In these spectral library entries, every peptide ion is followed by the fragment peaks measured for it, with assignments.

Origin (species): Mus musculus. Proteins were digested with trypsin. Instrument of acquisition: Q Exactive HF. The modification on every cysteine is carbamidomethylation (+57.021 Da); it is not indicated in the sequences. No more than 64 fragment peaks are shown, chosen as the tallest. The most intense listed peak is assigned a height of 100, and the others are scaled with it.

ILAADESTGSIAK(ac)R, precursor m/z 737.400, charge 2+
[227.18:100] [b2]
[199.18:91] [a2]
[1247.62:69] [y12]
[861.47:61] [y8]
[673.40:54] [y6]
[1105.55:51] [y10]
[298.21:47] [b3]
[774.44:40] [y7]
[990.52:36] [y9]
[1176.58:35] [y11]
[175.12:22] [y1]
[416.26:22] [y3]
[258.11:19] [internal-AAD]
[616.38:14] [y5]
[212.58:13]
[529.35:13] [y4]
[245.08:11] [internal-DE]
[185.13:11] [internal-LA]
[345.22:11] [y2]
[256.17:11] [internal-LAA]
[212.60:9]
[371.19:9] [internal-LAAD]
[212.56:7]
[143.08:6] [internal-AA]
[387.15:6] [internal-AADE]
[341.26:6]
[826.46:6]
[484.28:6] [b5]
[1054.40:6]
[821.56:5]
[763.17:5]
[116.25:5]
[475.01:5]
[314.70:5]
[187.07:5] [internal-AD]
[316.12:5] [internal-ADE]
[500.23:5]
[477.50:5]
[253.19:5]
[120.10:4]
[167.05:4]
Confidence in the match: firm